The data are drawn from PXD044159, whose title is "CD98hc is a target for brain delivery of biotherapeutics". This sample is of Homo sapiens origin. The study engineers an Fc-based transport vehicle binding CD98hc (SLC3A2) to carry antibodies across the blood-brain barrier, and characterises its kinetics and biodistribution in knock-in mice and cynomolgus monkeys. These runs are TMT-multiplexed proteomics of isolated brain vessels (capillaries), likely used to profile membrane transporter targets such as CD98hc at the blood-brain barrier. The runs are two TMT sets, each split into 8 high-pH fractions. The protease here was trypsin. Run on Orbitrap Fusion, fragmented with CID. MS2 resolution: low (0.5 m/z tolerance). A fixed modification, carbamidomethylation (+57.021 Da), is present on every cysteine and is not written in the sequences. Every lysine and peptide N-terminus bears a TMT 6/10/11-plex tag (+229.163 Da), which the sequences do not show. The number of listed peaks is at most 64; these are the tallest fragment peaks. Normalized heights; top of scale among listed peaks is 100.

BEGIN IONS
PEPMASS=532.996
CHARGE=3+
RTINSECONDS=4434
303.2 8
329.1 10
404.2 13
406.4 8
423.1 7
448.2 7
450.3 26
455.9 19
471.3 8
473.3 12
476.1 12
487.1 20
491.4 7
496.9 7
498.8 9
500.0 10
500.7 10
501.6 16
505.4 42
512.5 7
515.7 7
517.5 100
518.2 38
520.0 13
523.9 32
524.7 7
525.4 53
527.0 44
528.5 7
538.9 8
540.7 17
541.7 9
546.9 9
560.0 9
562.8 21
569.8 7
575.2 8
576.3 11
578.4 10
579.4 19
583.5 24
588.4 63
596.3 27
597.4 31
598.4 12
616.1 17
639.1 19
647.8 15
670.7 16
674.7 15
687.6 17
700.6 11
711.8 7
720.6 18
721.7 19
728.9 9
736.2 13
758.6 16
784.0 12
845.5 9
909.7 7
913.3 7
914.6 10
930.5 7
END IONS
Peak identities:
303.2: y3
404.2: y4
455.9: b7²⁺
505.4: b8²⁺
517.5: y5
525.4: b3-NH3
527.0: precursor-H2O³⁺
528.5: y11²⁺
588.4: y6
597.4: b10²⁺
687.6: y7
758.6: y8
845.5: y9
What it could be:
  RVGPISAVAITAGR (99%)
Explained intensity: 39%; Bond coverage: 8 of 13; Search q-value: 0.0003; Organism: Homo sapiens; Precursor neutral mass: 1595.966 Da